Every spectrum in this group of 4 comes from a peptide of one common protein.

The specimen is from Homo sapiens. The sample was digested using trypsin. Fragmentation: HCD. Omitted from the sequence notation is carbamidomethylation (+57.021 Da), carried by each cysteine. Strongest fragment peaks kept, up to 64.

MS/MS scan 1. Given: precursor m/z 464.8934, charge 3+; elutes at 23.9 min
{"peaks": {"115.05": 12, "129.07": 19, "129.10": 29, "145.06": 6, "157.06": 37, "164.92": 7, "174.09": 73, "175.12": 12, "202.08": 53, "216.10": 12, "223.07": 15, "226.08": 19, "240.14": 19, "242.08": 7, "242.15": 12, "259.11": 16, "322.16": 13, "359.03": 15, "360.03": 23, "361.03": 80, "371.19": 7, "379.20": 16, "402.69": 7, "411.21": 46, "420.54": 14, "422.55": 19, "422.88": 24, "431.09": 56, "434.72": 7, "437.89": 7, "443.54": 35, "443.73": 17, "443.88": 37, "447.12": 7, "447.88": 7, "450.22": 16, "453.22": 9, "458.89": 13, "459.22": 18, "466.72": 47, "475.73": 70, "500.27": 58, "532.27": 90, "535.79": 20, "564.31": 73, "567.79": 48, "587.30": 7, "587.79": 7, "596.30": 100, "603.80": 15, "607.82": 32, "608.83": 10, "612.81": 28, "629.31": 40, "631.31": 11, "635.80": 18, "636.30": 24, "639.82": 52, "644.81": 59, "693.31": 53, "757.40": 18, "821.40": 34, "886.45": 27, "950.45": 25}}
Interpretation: NSGALEKENQM[+15.9949]R (99%)
Assignments: internal GA 129.07, internal SG 145.06, a2 174.09, y1 175.12, b2 202.08, internal SGA 216.10, b3-NH3 242.08, internal GAL 242.15, b3 259.11, y2 322.16, internal GALE 371.19, y6-CH4SO++ 379.20, y6-NH3++ 402.69, y6++ 411.21, y7-CH4SO++ 443.73, y3 450.22, prec-H2O+++ 458.89, prec-NH3+++ 459.22, y7-H2O++ 466.72, y7++ 475.73, y4-CH4SO 500.27, y8++ 532.27, y9-CH4SO++ 535.79, y9++ 567.79, y10-H2O++ 587.30, y10-H2O++ iso1 587.79, y10++ 596.30, y11-CH4SO++ 607.82, y5-CH4SO 629.31, y11++ 639.82, y5 693.31, y6-CH4SO 757.40, y6 821.40, y7-CH4SO 886.45, y7 950.45

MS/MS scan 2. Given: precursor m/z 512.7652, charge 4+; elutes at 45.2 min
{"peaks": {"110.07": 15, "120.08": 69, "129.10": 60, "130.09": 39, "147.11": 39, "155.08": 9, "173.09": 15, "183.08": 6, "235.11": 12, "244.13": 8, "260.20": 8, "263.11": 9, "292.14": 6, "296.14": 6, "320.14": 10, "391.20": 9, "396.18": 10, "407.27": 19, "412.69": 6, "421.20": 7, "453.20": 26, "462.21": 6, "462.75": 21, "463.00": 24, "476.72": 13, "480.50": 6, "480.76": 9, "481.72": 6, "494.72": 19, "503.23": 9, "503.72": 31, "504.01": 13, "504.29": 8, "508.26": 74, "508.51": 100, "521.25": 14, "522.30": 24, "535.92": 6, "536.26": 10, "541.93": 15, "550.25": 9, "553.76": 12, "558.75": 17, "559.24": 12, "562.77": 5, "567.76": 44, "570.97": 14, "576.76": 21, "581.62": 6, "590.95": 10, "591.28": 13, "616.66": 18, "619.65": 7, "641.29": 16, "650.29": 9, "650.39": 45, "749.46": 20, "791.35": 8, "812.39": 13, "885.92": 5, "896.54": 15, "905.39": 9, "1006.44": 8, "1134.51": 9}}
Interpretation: EAHDRAENTQFVKDFLK (99%)
Assignments: imm. H 110.07, imm. F 120.08, y1-H2O 129.10, y1-NH3 130.09, y1 147.11, a2 173.09, b2-H2O 183.08, internal DF-CO 235.11, internal KD 244.13, y2 260.20, internal DF 263.11, b5-H2O++ 296.14, b3-H2O 320.14, internal KDF 391.20, b7-H2O++ 396.18, y3 407.27, b8-H2O++ 453.20, b8++ 462.21, y16++++ 480.50, y16++++ iso1 480.76, b9-H2O++ 503.72, y4-H2O 504.29, prec-H2O++++ 508.26, prec-NH3++++ 508.51, y4 522.30, b10-H2O++ 567.76, y14+++ 570.97, b10++ 576.76, y15+++ 616.66, b11-H2O++ 641.29, b11++ 650.29, y5 650.39, y6 749.46, b7-H2O 791.35, b14-H2O++ 812.39, b15-H2O++ 885.92, y7 896.54, b8-H2O 905.39, b9-H2O 1006.44, b10-H2O 1134.51

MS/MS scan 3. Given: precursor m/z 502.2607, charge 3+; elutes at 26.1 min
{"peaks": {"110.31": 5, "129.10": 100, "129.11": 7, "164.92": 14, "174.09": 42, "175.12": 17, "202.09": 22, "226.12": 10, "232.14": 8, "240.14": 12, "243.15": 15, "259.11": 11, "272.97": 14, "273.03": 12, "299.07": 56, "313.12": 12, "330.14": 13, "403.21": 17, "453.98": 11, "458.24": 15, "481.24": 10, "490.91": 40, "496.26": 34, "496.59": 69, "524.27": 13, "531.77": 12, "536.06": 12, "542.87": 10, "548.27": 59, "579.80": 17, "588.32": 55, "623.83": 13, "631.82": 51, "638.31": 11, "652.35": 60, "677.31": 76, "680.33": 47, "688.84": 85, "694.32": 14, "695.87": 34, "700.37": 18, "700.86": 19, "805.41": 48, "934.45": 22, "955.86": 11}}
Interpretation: KNSGALEKENQMR (99%)
Assignments: internal NS-CO 174.09, y1 175.12, internal NS 202.09, b2-NH3 226.12, b2 243.15, internal NSG 259.11, internal NSGA 330.14, y6++ 403.21, b5 458.24, prec-H2O+++ 496.26, prec-NH3+++ 496.59, y8++ 524.27, y4 548.27, y11++ 631.82, y5 677.31, y12-NH3++ 680.33, y12++ 688.84, b7 700.37, y6 805.41, y7 934.45

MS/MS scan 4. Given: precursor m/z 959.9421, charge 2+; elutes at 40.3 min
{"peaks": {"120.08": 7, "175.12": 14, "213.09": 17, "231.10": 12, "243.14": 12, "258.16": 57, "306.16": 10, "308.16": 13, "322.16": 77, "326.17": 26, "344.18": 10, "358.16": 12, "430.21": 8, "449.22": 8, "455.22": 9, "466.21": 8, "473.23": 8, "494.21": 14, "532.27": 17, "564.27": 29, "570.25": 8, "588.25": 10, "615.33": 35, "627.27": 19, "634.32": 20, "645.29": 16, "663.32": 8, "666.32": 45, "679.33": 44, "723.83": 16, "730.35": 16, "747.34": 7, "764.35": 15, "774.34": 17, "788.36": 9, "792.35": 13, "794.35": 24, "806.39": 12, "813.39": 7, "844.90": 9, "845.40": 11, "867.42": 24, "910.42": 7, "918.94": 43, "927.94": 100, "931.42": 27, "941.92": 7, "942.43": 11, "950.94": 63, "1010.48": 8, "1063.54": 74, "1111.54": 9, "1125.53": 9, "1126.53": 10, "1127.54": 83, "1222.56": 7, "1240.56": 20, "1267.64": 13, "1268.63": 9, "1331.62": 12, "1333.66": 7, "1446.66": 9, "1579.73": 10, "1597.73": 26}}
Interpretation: ETLEDGFPVHDGKGDM[+15.9949]R (99%)
Assignments: imm. F 120.08, y1 175.12, b2-H2O 213.09, b2 231.10, internal LE 243.14, y2-CH4SO 258.16, y2 322.16, b3-H2O 326.17, b3 344.18, internal LED 358.16, y4-CH4SO 430.21, b4-H2O 455.22, y8++ 466.21, b4 473.23, y4 494.21, y10-CH4SO++ 532.27, y10++ 564.27, b5-H2O 570.25, b5 588.25, y6-CH4SO 615.33, b6-H2O 627.27, y12-CH4SO++ 634.32, b6 645.29, y12++ 666.32, y6 679.33, y13++ 723.83, y7-CH4SO 730.35, a7 764.35, b7-H2O 774.34, y14++ 788.36, b7 792.35, y7 794.35, y15++ 844.90, y15++ iso1 845.40, y8-CH4SO 867.42, prec-CH4SO++ 927.94, y8 931.42, prec-H2O++ 950.94, y10-CH4SO 1063.54, b10 1125.53, b10 iso1 1126.53, y10 1127.54, b11-H2O 1222.56, b11 1240.56, y12 1331.62, y13 1446.66, b15-H2O 1579.73, b15 1597.73

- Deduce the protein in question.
  Heme oxygenase 2 (HMOX2, P30519).

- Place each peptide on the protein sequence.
  KNSGALEKENQMR (17-29), NSGALEKENQMR (18-29), EAHDRAENTQFVKDFLK (43-59), ETLEDGFPVHDGKGDMR (247-263).

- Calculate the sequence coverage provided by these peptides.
  15% (47 of 316 residues).